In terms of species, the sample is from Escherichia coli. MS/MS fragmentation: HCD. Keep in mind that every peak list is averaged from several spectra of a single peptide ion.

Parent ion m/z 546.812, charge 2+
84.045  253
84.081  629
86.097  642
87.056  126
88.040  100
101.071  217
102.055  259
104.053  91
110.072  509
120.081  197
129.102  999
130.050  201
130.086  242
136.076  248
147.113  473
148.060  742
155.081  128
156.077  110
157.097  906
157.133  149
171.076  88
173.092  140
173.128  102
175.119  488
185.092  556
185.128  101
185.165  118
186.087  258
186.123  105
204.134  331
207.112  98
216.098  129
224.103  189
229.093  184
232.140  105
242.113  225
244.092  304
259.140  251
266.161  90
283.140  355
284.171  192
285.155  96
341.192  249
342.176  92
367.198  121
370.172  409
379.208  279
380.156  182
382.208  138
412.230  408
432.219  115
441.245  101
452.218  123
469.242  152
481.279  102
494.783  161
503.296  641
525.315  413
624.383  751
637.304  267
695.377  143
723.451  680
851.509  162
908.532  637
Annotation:
mz,ion
147.113,y1
284.171,y2
341.192,y3
412.230,y4
525.315,y5
624.383,y6
723.451,y7
851.509,y8
908.532,y9
503.296,y10++
185.092,b2
242.113,b3
370.172,b4
469.242,b5
129.102,y1-H2O
130.086,y1-NH3
266.161,y2-H2O
494.783,y10-NH3++
224.103,b3-H2O
452.218,b5-NH3
157.097,a2
342.176,a4
441.245,a5
155.081,PG internal
157.133,IA-CO internal
185.128,IA internal
186.087,GQ internal
283.140,PGQ internal
285.155,GQV internal
379.208,IAGH internal
382.208,PGQV internal
481.279,PGQVV internal
84.045,immonium Q-NH3
84.081,immonium K-NH3
86.097,immonium L/I
101.071,immonium Q
110.072,immonium H
Proposed peptide: SPGQVVIAGHK
Conf.: firm
Mods: none
Chemical formula: C48H81N15O14
Calculated monoisotopic mass: 1091.6087 Da
Explained intensity: 70%
From protein: Malonyl CoA-acyl carrier protein transacylase (fabD, P0AAI9)
Protein positions: 163-173
Species: Escherichia coli
Residues the ladder does not order: none